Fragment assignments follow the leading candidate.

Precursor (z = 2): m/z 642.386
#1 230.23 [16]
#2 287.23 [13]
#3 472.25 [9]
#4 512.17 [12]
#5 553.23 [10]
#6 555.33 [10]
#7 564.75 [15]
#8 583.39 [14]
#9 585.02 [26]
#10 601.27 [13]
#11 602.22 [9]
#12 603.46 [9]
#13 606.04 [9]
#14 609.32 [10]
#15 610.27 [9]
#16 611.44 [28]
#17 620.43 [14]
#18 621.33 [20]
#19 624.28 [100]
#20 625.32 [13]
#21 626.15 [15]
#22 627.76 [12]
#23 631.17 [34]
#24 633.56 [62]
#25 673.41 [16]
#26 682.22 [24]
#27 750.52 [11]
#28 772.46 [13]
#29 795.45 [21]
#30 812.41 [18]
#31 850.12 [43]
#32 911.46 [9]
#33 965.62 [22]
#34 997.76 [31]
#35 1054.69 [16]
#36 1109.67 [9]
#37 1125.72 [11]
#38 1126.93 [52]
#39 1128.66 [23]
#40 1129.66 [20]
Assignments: {"b1": 287.23, "y4-17": 472.25, "b9^2+": 555.33, "a4": 583.39, "b4": 611.44, "precursor-18^2+": 633.56, "y6": 673.41, "y7": 772.46, "b6": 795.45, "b7": 965.62, "y9": 997.76, "b9": 1109.67}
Proposed peptides:
  [+229.1629]-GPQVALK[+42.0106]GSR	confident, 99%
Modifications: a TMT 6/10/11-plex tag on the N-terminus and acetylation on K7; Chemical formula: C53[13C]4H99N16[15N]O16; Matched intensity: 30%; Bond coverage: 6 of 9; Protein: Neuroblast differentiation-associated protein AHNAK (AHNAK, Q09666); Organism: Homo sapiens; Order not shown by the fragments: P2-Q3, A5-L6, G8-S9

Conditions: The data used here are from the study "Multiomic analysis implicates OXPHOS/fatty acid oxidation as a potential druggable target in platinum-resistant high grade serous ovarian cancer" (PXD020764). The analysed material came from Homo sapiens. Paired high grade serous ovarian cancer cell lines taken from three patients before and after acquiring platinum resistance were treated with carboplatin (8 and 24 hours) or vehicle, in biological triplicate, and profiled by multiomics to find pathways linked to resistance. These runs are the acetylome of the cell lines, multiplexed as six TMT-10plex groups, each with a pooled bridge channel. The sample: material: cells; health: high grade serous ovarian cancer; extract: acetyl-lysine peptide enrichment (acetylome); multiplexed conditions: cell line pairs (platinum-sensitive and resistant), carboplatin 8 h, 24 h or vehicle, plus bridge channel. Digest: trypsin. Mass spectrometer: Orbitrap Fusion. Fragmentation method: CID. Fragment masses are of low resolution, good to about 0.5 m/z.